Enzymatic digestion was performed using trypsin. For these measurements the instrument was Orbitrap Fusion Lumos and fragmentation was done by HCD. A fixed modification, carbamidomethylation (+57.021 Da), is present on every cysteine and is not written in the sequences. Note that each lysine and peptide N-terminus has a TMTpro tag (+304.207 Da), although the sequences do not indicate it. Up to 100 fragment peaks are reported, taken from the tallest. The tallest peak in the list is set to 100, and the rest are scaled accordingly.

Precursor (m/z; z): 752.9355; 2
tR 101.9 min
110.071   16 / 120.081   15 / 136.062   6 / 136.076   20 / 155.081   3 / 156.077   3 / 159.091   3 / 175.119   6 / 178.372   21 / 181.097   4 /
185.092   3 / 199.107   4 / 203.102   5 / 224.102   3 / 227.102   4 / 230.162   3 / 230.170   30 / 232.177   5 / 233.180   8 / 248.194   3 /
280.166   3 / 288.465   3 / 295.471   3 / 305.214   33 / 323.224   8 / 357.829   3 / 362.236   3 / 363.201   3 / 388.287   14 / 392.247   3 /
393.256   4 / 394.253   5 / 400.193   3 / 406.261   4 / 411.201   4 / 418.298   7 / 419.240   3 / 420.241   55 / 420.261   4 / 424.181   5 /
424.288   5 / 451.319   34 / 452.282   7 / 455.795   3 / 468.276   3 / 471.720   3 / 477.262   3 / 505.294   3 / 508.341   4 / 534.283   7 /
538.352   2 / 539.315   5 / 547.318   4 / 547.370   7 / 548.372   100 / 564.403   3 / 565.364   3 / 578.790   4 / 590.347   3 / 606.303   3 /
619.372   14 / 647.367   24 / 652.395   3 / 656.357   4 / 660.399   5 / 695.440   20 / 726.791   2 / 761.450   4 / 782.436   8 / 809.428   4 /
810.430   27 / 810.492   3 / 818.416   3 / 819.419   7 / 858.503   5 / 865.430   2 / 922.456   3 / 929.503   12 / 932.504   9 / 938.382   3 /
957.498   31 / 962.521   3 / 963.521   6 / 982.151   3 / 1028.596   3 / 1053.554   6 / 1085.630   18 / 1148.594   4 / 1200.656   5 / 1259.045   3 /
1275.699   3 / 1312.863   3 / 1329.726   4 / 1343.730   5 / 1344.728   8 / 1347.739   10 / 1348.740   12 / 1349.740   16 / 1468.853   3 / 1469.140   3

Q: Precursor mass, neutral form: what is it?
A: A neutral mass of 1503.856 Da follows from (m/z − 1.00728) × 2.

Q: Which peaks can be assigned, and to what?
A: 451.319 = y(1)+ +K, 548.372 = y(2)+ +P, 695.440 = y(3)+ +F, 858.503 = y(4)+ +Y, 1085.630 = y(7)+ +GGL, 420.241 = b(1)+ +N(deam), 477.262 = b(2)+ +G, 534.283 = b(3)+ +G, 647.367 = b(4)+ +L, 810.430 = b(5)+ +Y, 957.498 = b(6)+ +F, 392.247 = a(1)+, 619.372 = a(4)+, 782.436 = a(5)+, 929.503 = a(6)+, 120.081 = Imm-F, 136.076 = Imm-Y, 305.214 = cleaved tag

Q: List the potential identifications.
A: N(deam)GGLYFPK, probability 0.99

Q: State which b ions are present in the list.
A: b1, b2, b3, b4, b5 and b6.

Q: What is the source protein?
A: Glycine amidinotransferase, mitochondrial (Gatm, Q9D964), residues 110 to 117.